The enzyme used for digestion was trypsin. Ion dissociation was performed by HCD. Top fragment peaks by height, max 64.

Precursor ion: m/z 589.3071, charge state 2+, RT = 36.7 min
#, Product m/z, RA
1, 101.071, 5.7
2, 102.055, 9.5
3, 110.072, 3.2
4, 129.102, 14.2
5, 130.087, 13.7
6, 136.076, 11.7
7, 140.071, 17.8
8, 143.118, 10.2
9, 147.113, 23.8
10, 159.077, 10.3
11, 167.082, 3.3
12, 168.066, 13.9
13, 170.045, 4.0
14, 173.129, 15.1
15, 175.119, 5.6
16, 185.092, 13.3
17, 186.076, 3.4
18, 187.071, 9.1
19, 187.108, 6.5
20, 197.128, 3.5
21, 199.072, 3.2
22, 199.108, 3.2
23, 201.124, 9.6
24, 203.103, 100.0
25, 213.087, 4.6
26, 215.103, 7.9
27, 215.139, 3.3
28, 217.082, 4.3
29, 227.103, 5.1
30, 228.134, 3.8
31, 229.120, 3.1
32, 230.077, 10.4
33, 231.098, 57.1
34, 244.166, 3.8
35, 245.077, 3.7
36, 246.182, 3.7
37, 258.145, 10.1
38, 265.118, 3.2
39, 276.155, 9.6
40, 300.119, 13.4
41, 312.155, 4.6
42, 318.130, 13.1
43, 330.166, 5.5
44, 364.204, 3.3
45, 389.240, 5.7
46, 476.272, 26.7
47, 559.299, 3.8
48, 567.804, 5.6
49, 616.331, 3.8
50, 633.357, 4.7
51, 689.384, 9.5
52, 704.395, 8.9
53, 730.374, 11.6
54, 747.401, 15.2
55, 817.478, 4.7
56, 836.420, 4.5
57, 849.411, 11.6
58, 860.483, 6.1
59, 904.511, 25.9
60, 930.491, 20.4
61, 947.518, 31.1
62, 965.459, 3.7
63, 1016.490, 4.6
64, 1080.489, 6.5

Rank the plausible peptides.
{"TESLNR[+0.9840]SIEK": "98%"}

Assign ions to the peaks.
102.055	imm. E
129.102	y_1-H2O
130.087	y_1-NH3
147.113	y_1
173.129	int SL-CO
199.072	int ES-H2O
201.124	int SL
203.103	a_2
213.087	b_2-H2O
217.082	int ES
228.134	int LN
231.098	b_2
258.145	y_2-H2O
276.155	y_2
300.119	b_3-H2O
312.155	int ESL-H2O
318.130	b_3
330.166	int ESL
389.240	y_3
476.272	y_4
616.331	y_5-NH3
633.357	y_5
730.374	y_6-NH3
747.401	y_6
860.483	y_7
930.491	y_8-NH3
947.518	y_8
Probable second peptide in the scan: VDEM[+15.9949]SQDIVK (2+), giving b_2 215.103, y_2 246.182, y_6 689.384, y_7 836.420, y_8 965.459, y_9 1080.489